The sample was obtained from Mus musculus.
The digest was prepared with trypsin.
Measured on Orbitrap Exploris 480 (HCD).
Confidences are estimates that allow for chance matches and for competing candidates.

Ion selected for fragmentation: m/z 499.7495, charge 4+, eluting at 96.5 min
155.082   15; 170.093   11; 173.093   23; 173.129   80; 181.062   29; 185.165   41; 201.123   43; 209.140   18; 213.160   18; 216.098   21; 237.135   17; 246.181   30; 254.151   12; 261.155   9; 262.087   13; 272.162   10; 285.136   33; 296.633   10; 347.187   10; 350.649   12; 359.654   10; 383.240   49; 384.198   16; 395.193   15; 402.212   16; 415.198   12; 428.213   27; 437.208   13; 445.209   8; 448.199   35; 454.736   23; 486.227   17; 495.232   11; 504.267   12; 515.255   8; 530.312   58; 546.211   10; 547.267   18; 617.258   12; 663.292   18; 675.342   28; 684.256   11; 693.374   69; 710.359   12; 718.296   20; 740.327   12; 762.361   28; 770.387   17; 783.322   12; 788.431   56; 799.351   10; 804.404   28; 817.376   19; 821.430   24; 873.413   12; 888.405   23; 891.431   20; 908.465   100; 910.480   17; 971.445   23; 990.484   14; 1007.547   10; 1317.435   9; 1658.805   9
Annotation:
246.181  y2
383.240  y3
530.312  y4
693.374  y5
347.187  y5^2+
821.430  y6
908.465  y7
454.736  y7^2+
1007.547  y8
504.267  y8^2+
262.087  b2
546.211  b4
617.258  b5
718.296  b6
359.654  b6^2+
817.376  b7
888.405  b8
495.232  b9^2+
804.404  y6-17
891.431  y7-17
350.649  b6-18^2+
799.351  b7-18
971.445  b9-18
486.227  b9-18^2+
155.082  int AT-18
173.093  int AT
173.129  int TV-28
201.123  int TV
209.140  int HV-28
216.098  int SQ
237.135  int HV
254.151  int ATV-18
272.162  int ATV
285.136  int FH
448.199  int YFH
547.267  int YFHV
Likeliest peptide: NM[+15.9949]FHATVATVSQYFHVK
Confidence: 99%
Mods: oxidation on M2; Elemental formula: C91H134N24O25S; Monoisotopic mass: 1994.9673 Da; Intensity explained: 66%; Bond coverage: 13 of 16; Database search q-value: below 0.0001